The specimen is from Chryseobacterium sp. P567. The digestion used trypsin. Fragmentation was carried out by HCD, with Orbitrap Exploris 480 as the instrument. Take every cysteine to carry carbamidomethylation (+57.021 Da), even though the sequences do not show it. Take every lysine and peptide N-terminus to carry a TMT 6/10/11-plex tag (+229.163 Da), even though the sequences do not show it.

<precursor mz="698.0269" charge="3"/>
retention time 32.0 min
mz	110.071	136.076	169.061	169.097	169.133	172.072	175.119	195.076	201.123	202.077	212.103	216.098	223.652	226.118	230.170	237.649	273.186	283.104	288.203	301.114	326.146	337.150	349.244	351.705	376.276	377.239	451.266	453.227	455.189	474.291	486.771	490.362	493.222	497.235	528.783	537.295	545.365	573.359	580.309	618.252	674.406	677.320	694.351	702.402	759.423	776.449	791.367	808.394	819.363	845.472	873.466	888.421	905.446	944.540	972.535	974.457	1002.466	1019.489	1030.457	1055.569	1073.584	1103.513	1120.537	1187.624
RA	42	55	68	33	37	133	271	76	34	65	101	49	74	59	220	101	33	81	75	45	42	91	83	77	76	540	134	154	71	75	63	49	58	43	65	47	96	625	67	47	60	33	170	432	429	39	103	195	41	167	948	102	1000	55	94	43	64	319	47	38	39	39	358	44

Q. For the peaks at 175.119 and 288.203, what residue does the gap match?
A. The gap is 113.084, which matches leucine or isoleucine (L/I), residue mass 113.084.

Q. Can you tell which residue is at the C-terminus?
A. Arginine (R).

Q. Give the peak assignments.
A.
ion	m/z
immonium Y	136.08
internal GN	172.07
y1	175.12
internal VT	201.12
internal NP	212.10
internal TN	216.10
intact tag	230.17
internal EGN-H2O	283.10
y2	288.20
internal EGN	301.11
internal NPN	326.15
a1	349.24
b1	377.24
y3	451.27
y7^2	453.23
internal PNNE	455.19
b2	474.29
internal PVEGN	497.24
a3	545.37
b3	573.36
y4	580.31
internal PNNEY	618.25
a4	674.41
y5-NH3	677.32
y5	694.35
b4	702.40
b5	759.42
y6-NH3	791.37
y6	808.39
a6	845.47
b6	873.47
y7-NH3	888.42
y7	905.45
a7	944.54
b7	972.54
y8-NH3	1002.47
y8	1019.49
b8-H2O	1055.57
b8	1073.58
y9-NH3	1103.51
y9	1120.54
b9	1187.62

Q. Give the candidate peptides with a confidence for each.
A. FPVEGNVTNPNNEYIR
Probability: 99%

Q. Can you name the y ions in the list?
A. y1, y2, y3, y4, y5, y6, y7, y8 and y9.